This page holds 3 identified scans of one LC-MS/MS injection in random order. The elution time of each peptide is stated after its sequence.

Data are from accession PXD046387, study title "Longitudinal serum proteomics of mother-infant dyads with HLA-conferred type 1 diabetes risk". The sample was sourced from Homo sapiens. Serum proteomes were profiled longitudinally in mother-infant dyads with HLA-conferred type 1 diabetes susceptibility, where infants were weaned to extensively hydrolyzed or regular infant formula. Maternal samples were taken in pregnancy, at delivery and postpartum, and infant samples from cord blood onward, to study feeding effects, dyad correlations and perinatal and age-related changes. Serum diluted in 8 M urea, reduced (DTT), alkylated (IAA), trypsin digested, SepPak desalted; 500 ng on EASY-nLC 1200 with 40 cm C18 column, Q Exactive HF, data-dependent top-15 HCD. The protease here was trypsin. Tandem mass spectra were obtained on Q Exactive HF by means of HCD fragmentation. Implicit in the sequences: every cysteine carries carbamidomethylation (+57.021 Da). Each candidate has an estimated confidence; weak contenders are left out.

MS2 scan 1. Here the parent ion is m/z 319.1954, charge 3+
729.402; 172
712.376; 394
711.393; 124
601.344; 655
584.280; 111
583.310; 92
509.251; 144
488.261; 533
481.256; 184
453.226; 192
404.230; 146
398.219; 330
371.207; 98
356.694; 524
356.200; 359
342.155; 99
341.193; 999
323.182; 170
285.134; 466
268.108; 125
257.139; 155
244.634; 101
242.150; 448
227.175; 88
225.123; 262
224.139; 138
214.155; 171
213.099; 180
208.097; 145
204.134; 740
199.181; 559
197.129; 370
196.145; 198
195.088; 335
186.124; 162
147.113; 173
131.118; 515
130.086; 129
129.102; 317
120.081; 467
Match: ILQLFHGK [0.99]
Peaks accounted for: y3 = 341.19 | y2 = 204.13 | y5 = 601.34 | a2 = 199.18 | y4 = 488.26 | y6-17^2 = 356.69 | immonium F = 120.08 | internal FH = 285.13 | internal LQ = 242.15 | y6-17 = 712.38 | internal HG = 195.09 | internal LFH = 398.22 | y1-18 = 129.10 | y1 = 147.11 | y6 = 729.40 | internal LQ-28 = 214.16 | y3-18 = 323.18 | y2-18 = 186.12 | internal FH-28 = 257.14 | y1-17 = 130.09 | y4^2 = 244.63 | internal FHG = 342.16 | b2 = 227.18
RT: 23.6 min

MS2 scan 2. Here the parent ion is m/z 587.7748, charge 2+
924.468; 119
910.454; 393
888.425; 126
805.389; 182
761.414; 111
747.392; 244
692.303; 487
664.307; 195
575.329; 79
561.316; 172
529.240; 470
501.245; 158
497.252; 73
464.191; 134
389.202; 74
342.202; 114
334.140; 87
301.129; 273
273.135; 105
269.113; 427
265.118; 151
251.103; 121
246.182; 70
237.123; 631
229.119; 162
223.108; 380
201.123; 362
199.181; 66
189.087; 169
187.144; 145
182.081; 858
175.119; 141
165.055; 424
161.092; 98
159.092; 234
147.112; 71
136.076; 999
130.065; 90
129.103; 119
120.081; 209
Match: DLYHYITSY [0.99]
Peaks accounted for: immonium Y = 136.08 | y1 = 182.08 | b5 = 692.30 | b4 = 529.24 | y2 = 269.11 | a2 = 201.12 | internal YH = 301.13 | a5 = 664.31 | b6 = 805.39 | internal TS = 189.09 | b2 = 229.12 | a4 = 501.25 | internal YHY = 464.19 | b7-18 = 888.43 | y2-18 = 251.10 | internal YH-28 = 273.14 | internal TS-28 = 161.09
RT: 34.1 min

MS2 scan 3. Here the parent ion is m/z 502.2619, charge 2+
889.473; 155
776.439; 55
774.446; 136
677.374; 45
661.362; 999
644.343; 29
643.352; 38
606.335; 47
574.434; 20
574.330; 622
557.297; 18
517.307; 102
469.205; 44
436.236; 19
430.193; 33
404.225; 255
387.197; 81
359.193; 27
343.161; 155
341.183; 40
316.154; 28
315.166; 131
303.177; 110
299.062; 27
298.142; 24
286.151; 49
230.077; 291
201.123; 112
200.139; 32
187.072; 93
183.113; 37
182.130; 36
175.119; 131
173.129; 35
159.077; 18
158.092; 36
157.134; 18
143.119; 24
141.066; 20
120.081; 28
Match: (+43.01)-ADLSGITGAR [0.90]
Peaks accounted for: y7 = 661.36 | y6 = 574.33 | b2 = 230.08 | y4 = 404.23 | b3 = 343.16 | y9 = 889.47 | y8 = 774.45 | y1 = 175.12 | a3 = 315.17 | internal LS = 201.12 | y3 = 303.18 | y5 = 517.31 | y4-17 = 387.20 | y3-17 = 286.15 | b5-18 = 469.21 | y7-18 = 643.35 | internal LS-18 = 183.11 | y1-17 = 158.09 | internal LS-28 = 173.13 | b4 = 430.19 | internal SGIT = 359.19 | internal TG-18 = 141.07 | y9-18^2 = 436.24 | internal TG = 159.08
RT: 27.8 min